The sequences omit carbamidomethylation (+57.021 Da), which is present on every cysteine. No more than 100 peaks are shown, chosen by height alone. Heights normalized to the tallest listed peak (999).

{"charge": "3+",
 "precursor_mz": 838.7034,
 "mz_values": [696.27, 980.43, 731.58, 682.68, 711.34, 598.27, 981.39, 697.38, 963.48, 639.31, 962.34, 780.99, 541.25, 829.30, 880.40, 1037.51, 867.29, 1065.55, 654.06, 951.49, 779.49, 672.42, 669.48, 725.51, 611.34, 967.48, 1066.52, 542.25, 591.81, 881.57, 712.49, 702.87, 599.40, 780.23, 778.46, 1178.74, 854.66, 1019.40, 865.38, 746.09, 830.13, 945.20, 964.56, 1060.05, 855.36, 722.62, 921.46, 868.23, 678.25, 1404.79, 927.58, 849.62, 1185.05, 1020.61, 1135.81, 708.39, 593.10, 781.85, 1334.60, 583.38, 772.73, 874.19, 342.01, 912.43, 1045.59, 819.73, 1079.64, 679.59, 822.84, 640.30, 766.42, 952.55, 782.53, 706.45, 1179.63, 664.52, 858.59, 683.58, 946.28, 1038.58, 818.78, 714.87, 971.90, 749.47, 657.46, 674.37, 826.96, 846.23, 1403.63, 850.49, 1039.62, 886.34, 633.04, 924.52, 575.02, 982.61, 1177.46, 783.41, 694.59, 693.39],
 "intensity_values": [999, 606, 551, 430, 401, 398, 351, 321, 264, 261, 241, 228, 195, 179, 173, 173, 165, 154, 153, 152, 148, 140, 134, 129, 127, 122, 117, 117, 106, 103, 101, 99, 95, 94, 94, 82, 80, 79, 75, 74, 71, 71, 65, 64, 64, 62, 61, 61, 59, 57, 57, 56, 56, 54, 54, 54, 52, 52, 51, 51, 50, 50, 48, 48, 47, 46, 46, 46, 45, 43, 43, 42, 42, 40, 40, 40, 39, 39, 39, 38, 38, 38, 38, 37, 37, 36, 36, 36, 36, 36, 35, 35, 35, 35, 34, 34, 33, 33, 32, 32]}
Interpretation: MHS(+79.97)FVPTATAEAAS(+79.97)PAPDNKRR, more likely than not, 80%; alternatively MHS(+79.97)FVPTAT(+79.97)AEAASPAPDNKRR, less likely, 10%
The fragments leave the site open.
Neutral mass: 2513.088 Da
Ion assignments, assuming the first: 583.38 -> b(4)+ | 696.27 -> y(12)++ or b(20)-H3PO4+++ | 731.58 -> y(13)++ | 779.49 -> b(6)+ | 780.99 -> b(15)-H3PO4++ or b(21)+++ | 819.73 -> y(16)-H3PO4++ | 880.40 -> b(7)+ | 881.57 -> b(7)+ M+1 | 951.49 -> b(8)+ | 952.55 -> b(8)+ M+1

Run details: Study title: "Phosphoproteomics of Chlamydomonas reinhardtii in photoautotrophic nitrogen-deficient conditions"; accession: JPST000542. Sample conditions: organism: Chlamydomonas reinhardtii; material: cells; genotype: wild type; medium: photoautotrophic, nitrogen-deficient, air with 5% CO2. Protease: trypsin. Spectra were acquired on LTQ Orbitrap. Fragment masses are of low resolution, good to about 0.5 m/z.